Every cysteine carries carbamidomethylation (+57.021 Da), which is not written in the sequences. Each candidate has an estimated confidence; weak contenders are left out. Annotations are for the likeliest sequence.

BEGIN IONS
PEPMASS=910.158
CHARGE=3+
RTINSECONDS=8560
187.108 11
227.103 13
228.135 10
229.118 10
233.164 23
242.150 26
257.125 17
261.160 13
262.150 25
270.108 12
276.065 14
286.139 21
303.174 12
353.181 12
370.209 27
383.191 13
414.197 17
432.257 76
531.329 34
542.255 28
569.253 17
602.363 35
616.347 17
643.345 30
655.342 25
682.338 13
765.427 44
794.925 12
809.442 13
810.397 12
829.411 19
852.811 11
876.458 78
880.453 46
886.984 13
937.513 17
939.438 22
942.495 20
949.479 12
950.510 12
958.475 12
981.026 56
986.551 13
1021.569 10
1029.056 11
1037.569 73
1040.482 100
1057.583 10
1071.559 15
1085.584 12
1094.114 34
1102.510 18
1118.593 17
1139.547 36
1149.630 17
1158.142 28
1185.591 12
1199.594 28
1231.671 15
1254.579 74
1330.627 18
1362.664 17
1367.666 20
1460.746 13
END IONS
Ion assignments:
ion	m/z
y(8)	876.458
y(20)++	1037.569
y(19)++	981.026
y(21)++	1094.114
b(4)	542.255
y(22)++	1158.142
internal LQQ	370.209
b(5)	655.342
b(2)	286.139
y(22)-NH3++	1149.630
y(11)	1118.593
y(12)++	616.347
y(18)++	937.513
b(3)	414.197
y(12)	1231.671
y(17)++	886.984
y(9)-H2O	986.551
y(14)	1460.746
y(3)	303.174
y(15)++	794.925
y(21)-NH3++	1085.584
y(24)+++	852.811
y(20)-NH3++	1029.056
internal LGG	228.135
Interpretation: [+43.0058]-ELQQILSTALKNDLGGKPFSLEGAR (high, 85%) or other (very low, 15%)
Modifications: carbamylation on the N-terminus | Matched intensity: 37% | Backbone bonds with an ion: 14 of 24 | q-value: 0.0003 | Species: Nematostella vectensis | Neutral mass: 2727.452 Da | Residues the ladder does not order: A9-L10, N12-D13, G15-K17, P18-E22, G23-R25

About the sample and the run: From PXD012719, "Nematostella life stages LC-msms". Taxon: Nematostella vectensis. Cleaved with trypsin. Fragment spectra were generated by HCD and measured on Q Exactive.